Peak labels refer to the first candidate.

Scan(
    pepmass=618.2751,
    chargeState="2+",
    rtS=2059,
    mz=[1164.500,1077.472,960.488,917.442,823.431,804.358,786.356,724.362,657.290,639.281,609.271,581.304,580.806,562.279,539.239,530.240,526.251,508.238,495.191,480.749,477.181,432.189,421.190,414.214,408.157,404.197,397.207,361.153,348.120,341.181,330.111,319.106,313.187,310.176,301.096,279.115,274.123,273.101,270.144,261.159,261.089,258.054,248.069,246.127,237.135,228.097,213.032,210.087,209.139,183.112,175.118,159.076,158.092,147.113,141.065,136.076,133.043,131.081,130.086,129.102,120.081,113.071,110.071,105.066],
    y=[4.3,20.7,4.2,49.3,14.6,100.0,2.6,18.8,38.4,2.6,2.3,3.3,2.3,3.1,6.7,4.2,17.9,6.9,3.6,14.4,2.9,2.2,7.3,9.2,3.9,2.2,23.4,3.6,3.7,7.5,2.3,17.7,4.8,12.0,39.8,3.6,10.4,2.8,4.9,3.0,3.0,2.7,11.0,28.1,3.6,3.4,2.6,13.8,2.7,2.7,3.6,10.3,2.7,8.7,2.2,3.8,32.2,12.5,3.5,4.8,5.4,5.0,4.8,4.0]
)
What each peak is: y_6+ (804.358) | y_7+ (917.442) | b_3-H2O+ (301.096) | y_5+ (657.290) | imm C(cam) (133.043) | int C(cam)L-CO (246.127) | y_3+ (397.207) | y_8+ (1077.472) | y_4+ (526.251) | b_3+ (319.106) | a_2+ (131.081) | y_2+ (310.176) | int SC(cam) (248.069) | int C(cam)L (274.123) | b_2+ (159.076) | y_1+ (147.113) | int C(cam)LF (421.190) | y_4-H2O+ (508.238) | y_8++ (539.239) | imm F (120.081) | y_1-H2O+ (129.102) | y_9+ (1164.500) | int FME (408.157) | imm Y (136.076) | int MES (348.120) | int FMES (495.191) | int FM (279.115) | int SC(cam)L (361.153) | y_1-NH3+ (130.086) | int ME (261.089) | int LF (261.159) | y_5-H2O+ (639.281) | precursor-H2O++ (609.271) | int MES-H2O (330.111) | b_4+ (432.189) | b_2-H2O+ (141.065) | a_4+ (404.197)
Candidate: ASC(cam)LFMESYK
Confidence: 0.99
PTMs: carbamidomethylation on C3; Chemical formula: C54H82N12O17S2; Monoisotopic mass: 1234.5362 Da; Error: -0.5 ppm; Backbone bonds with an ion: 9 of 9; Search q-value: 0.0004; Measured neutral mass: 1234.536 Da
Looks chimeric with: LYHVSISFDR, 2+, precursor 618.82. Ions: y_1+ (175.118) | b_3+ (414.214) | y_6+ (724.362) | y_7+ (823.431) | y_8+ (960.488)

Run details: Recorded for this sample: run type: standard; material: synthetic tryptic peptide pool. The instrument in this experiment was Orbitrap Fusion ETD; ions were fragmented by HCD. Material: synthetic peptides.